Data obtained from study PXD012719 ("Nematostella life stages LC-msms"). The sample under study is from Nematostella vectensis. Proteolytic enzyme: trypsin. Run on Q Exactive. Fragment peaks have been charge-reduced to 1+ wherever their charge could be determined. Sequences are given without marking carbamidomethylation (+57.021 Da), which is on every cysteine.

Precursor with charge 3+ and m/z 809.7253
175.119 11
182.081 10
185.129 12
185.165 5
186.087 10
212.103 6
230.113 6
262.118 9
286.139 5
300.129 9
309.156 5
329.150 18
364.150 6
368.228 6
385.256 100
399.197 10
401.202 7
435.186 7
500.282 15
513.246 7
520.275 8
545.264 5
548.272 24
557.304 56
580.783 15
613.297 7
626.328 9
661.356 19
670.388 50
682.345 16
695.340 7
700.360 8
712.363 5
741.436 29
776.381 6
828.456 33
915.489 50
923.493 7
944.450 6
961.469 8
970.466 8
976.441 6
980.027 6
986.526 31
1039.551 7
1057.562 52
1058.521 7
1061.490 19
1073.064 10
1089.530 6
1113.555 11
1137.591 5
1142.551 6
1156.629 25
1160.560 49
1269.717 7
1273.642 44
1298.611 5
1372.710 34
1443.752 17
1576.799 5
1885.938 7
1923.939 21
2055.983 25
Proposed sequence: NANVTTVFNPAPASAWLDTQFY - 90%
Calculated mass: 2426.1543 Da
Precursor mass error: -0.1 ppm
Explained intensity: 10%
Backbone bonds with an ion: 9 of 21
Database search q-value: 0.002
Protein's organism: Nematostella vectensis
Specificity: one end was not made by the enzyme
Order not shown by the fragments: N1-A2, T5-V7, F8-N9, P12-Q20
Marked peaks: y(1) 182.08 | b(2) 186.09 | b(3) 300.13 | y(2) 329.15 | b(4) 399.20 | b(7)-H2O 682.35 | b(7) 700.36 | b(9)-NH3 944.45 | b(9) 961.47 | b(10) 1058.52 | y(11) 1298.61